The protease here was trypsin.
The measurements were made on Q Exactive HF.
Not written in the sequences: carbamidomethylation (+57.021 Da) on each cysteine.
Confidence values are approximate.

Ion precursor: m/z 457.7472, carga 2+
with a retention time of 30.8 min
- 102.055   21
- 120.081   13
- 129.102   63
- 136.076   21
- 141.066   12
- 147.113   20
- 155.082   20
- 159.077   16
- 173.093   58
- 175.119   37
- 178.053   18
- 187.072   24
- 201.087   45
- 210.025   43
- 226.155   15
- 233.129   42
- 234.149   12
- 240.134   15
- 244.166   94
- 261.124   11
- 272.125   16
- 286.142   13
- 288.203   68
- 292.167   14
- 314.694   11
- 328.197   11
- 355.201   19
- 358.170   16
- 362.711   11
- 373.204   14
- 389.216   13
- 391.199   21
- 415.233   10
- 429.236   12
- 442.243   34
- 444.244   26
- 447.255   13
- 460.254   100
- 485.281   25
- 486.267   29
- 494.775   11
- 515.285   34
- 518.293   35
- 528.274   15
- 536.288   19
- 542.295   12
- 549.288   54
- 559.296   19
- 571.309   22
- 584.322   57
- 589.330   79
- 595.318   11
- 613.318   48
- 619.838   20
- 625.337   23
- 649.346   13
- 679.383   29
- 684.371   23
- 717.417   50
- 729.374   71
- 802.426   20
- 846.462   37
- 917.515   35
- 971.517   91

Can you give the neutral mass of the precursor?
M = (m/z − 1.00728) × 2 = 913.480 Da.

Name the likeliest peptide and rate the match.
GKDVAAEPK
How sure: 0.90

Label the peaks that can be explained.
y1 (147.113); y2 (244.166); y3 (373.204); y4 (444.244); y5 (515.285); y7 (729.374); y8^2+ (429.236); b6 (542.295); y1-H2O (129.102); y2-H2O (226.155); y3-H2O (355.201); imm E (102.055)

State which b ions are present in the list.
b6.

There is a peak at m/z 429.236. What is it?
That peak, m/z 429.236, is y8^2+: the last 8 residues (KDVAAEPK), charge 2+.